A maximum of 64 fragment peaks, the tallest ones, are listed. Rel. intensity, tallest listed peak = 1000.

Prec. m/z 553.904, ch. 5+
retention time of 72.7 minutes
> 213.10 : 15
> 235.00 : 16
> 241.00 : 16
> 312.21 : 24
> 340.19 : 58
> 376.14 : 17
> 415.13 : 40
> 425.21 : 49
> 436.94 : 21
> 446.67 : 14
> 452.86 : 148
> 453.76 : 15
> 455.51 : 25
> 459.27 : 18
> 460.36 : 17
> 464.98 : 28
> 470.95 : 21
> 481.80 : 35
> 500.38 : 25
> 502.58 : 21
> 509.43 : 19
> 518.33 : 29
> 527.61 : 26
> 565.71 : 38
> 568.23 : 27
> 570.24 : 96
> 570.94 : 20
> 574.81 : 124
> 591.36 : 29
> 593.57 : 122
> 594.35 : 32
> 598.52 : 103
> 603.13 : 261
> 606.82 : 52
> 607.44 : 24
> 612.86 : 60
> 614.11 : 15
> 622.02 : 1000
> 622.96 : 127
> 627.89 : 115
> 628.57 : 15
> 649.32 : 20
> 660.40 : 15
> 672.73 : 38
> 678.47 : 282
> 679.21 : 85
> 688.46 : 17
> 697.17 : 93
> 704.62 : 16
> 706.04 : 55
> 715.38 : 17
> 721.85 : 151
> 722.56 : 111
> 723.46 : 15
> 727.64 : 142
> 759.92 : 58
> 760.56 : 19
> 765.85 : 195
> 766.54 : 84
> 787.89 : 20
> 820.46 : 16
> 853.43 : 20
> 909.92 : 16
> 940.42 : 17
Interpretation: EEVIDFSKPFMSLGISIMIKKPQK (confidence 99%)
Mods: none | Chemical formula: C127H209N29O35S2 | Calculated mass: 2764.4907 Da | Matched intensity: 50% | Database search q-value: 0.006 | Residues whose order the peaks leave open: E1-I4, F6-M11, I15-I17, M18-K20, K21-K24
Fragment annotation:
* 622.02 = y11²⁺
* 678.47 = y12²⁺ or y18³⁺
* 765.85 = y20³⁺
* 721.85 = y13²⁺
* 452.86 = y12³⁺
* 727.64 = y19³⁺
* 593.57 = y10²⁺
* 340.19 = b3-H2O
* 706.04 = b12²⁺
* 568.23 = b5-H2O
* 500.38 = y4
* 436.94 = y7²⁺

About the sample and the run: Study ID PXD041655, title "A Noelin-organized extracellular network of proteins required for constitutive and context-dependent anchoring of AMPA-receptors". Organisms in this study: Mus musculus and Rattus norvegicus. Recorded for this sample: method: Orbitrap Elite, nanoLC-MS/MS, CID top-10, positive; genotype: Noelin-1/2/3 triple knockout; treatment: affinity purification with anti-GluA1-4 antibody mix. Peptides were produced with trypsin as the protease. Acquired with CID fragmentation. Fragments were measured at unit resolution, so match them within 0.5 m/z.